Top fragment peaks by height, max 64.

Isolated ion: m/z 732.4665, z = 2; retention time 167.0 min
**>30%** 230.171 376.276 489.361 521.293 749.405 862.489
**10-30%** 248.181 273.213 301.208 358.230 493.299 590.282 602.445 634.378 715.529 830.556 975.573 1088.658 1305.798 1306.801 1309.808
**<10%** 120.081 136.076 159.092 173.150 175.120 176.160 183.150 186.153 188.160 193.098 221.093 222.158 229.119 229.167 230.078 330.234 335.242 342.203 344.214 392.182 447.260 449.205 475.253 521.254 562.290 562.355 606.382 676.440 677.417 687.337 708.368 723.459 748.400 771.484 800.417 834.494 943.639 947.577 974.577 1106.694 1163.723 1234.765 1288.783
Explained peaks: 376.276 [y1+ +K(tmt)], 489.361 [y2+ +I], 602.445 [y3+ +L], 715.529 [y4+ +L], 943.639 [y6+ +VE], 358.230 [b1+ +(tmt)-Q], 521.293 [b2+ +Y], 749.405 [b4+ +VE], 862.489 [b5+ +L], 975.573 [b6+ +L], 1088.658 [b7+ +I], 330.234 [a1+], 493.299 [a2+], 834.494 [a5+], 947.577 [a6+], 723.459 [p-H2O++], 229.119 [VE internal], 342.203 [VEL internal], 392.182 [YVE internal], 136.076 [imm(Y)], 230.171 [tag ion]
Top candidate: (tmt)-QYVELLIK(tmt)
Confidence: secure
Alternatives: -
Monoisotopic mass: 1462.9165 Da
Precursor error: +1.3 ppm
Matched intensity: 64%
Bonds covered: 6 of 7
Taxon: Homo sapiens
Precursor neutral mass: 1462.918 Da
Residues whose order the peaks leave open: V3-E4

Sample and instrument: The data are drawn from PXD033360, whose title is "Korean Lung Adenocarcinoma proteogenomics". The sample material stems from Homo sapiens. Sample details: material: lung tissue; clinical group: never-smoker lung adenocarcinoma without EGFR or ALK alteration; extract: tryptic peptides, high-pH reversed-phase fraction, global proteome; fraction: 18. Digest: trypsin. Instrument: Q Exactive (fragmentation by HCD).